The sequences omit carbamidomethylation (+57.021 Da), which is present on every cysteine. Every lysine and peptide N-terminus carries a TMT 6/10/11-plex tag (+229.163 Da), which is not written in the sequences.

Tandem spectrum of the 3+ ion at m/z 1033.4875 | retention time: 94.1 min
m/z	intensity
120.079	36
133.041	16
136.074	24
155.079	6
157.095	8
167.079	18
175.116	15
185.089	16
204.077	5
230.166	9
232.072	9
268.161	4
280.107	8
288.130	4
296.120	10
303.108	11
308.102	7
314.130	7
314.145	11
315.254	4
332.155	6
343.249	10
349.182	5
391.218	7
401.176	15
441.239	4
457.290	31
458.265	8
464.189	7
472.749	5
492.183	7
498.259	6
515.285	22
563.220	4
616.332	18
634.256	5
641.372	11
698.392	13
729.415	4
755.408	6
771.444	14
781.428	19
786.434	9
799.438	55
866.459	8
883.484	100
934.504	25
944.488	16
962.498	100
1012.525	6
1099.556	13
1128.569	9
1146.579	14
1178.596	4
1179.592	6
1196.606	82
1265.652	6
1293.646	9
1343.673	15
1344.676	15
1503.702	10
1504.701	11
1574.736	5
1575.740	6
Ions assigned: 175.116 = y1 +R, 458.265 = y4 +PSV, 515.285 = y5 +G, 616.332 = y6 +T, 729.415 = y7 +L, 786.434 = y8 +G, 883.484 = y9 +P, 1012.525 = y10 +E, 1099.556 = y11 +S, 1196.606 = y12 +P, 1343.673 = y13 +F, 1503.702 = y14 +C, 1574.736 = y15 +A, 343.249 = b1 +I, 457.290 = b2 +N, 641.372 = b4 +PS, 698.392 = b5 +G, 799.438 = b6 +T, 962.498 = b7 +Y, 1146.579 = b9 +PS, 1293.646 = b10 +F, 441.239 = y4-17, 498.259 = y5-17, 866.459 = y9-17, 1178.596 = y12-18, 781.428 = b6-18, 944.488 = b7-18, 1128.569 = b9-18, 315.254 = a1, 771.444 = a6, 934.504 = a7, 1265.652 = a10, 155.079 = PG internal, 157.095 = PS-28 internal, 167.079 = PS-18 internal, 185.089 = PS internal, 204.077 = CA-28 internal, 232.072 = CA internal, 268.161 = PGL internal, 280.107 = FC-28 internal, 296.120 = PSE-18 internal, 303.108 = CAA internal, 308.102 = FC internal, 314.130 = PSE internal, 314.145 = PSF-18 internal, 332.155 = PSF internal, 492.183 = PSFC internal, 563.220 = PSFCA internal, 634.256 = PSFCAA internal, 120.079 = imm. F, 133.041 = imm. C(cam), 136.074 = imm. Y, 230.166 = whole tag, 1344.676 = y13 13C, 1504.701 = y14 13C, 1575.740 = y15 13C
Candidate peptides:
* INPSGTYPSFCAACFPSEPGLTGPSVR	0.99
PTMs: only the fixed ones; Chemical formula: C134[13C]4H209N34[15N]O42S2; Monoisotopic mass: 3097.4840 Da; Error: -14.0 ppm; Matched intensity: 94%; Backbone bonds with an ion: 21 of 26; From protein: Methionine--tRNA ligase, mitochondrial (Mars2, Q499X9); Residues: 408-434; Taxon: Mus musculus; Observed mass: 3097.441 Da; Stretches of unproven order: P3-S4, P8-S9, C11-A12, P24-V26

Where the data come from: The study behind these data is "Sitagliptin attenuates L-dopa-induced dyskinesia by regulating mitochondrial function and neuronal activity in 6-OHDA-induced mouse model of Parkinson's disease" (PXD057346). The sample analysed here came from Mus musculus. Sample conditions: run type: fraction series; material: striatum; mixed conditions: vehicle + L-dopa and sitagliptin + L-dopa; fraction: fraction 11. Proteolytic enzyme: trypsin. Fragmentation by HCD; spectra measured on Orbitrap Exploris 240.